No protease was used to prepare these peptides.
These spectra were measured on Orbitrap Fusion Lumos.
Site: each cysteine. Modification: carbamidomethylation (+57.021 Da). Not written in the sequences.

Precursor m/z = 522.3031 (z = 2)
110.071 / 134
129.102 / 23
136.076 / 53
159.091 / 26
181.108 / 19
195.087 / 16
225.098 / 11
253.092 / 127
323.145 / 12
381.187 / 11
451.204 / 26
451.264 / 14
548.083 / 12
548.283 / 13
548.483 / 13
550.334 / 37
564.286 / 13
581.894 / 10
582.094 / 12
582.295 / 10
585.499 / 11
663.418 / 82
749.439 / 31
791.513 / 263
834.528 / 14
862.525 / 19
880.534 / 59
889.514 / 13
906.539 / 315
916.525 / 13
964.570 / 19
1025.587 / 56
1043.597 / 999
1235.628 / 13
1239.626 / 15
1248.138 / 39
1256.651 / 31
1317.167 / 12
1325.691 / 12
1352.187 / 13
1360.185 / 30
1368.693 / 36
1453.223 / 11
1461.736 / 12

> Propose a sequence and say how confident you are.
  HDKLVRLY	0.99

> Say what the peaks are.
1043.597 -> prec; 906.539 -> y7; 791.513 -> y6; 110.071 -> Imm-H; 253.092 -> b2; 663.418 -> y5; 136.076 -> Imm-Y; 550.334 -> y4; 749.439 -> b6; 862.525 -> b7; 834.528 -> a7; 451.264 -> y3; 889.514 -> y7-NH3; 225.098 -> a2; 381.187 -> b3

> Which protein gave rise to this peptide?
Tyrosine-protein kinase Lyn (LYN, P07948, Homo sapiens), residues 299 to 306.